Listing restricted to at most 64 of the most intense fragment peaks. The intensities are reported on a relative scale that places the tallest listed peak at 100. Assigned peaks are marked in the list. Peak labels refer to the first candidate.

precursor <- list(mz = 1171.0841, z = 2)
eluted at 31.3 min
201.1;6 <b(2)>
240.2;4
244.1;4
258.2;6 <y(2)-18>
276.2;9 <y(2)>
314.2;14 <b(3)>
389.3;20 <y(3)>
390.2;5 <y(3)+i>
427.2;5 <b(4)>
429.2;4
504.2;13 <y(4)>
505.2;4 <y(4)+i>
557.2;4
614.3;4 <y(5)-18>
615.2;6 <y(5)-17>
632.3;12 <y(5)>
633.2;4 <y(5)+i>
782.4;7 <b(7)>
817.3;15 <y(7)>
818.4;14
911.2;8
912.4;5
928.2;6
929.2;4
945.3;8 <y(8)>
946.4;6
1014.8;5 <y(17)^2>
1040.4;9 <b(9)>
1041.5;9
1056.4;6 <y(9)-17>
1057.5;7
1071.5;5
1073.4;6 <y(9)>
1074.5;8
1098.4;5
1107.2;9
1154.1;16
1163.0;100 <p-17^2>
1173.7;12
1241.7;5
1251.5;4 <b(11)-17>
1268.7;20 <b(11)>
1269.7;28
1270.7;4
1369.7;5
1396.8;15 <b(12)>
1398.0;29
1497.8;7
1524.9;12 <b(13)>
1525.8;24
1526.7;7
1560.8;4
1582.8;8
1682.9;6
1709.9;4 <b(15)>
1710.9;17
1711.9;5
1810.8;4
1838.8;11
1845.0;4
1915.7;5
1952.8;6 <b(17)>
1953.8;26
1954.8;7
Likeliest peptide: EALLAQREEEVQQGQQDLEK
Confidence: 0.99
Modifications: none
Elemental formula: C97H161N29O38
Calculated mass: 2340.1557 Da
Cleavages seen: 12 of 19
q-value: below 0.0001
Protein's organism: Homo sapiens
Measured neutral mass: 2340.154 Da
Stretches of unproven order: E1-A2, A5-R7, E10-V11, G14-Q15, E19-K20

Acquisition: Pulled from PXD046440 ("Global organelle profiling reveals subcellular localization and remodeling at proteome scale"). The study covers Homo sapiens and Human coronavirus OC43. Sample details: strain: HEK293; material: cells. Digestion of the proteins employed trypsin. The fragmentation method was HCD, and the measurements were made on Orbitrap Fusion Lumos. Fragment m/z values are accurate only to about 0.5.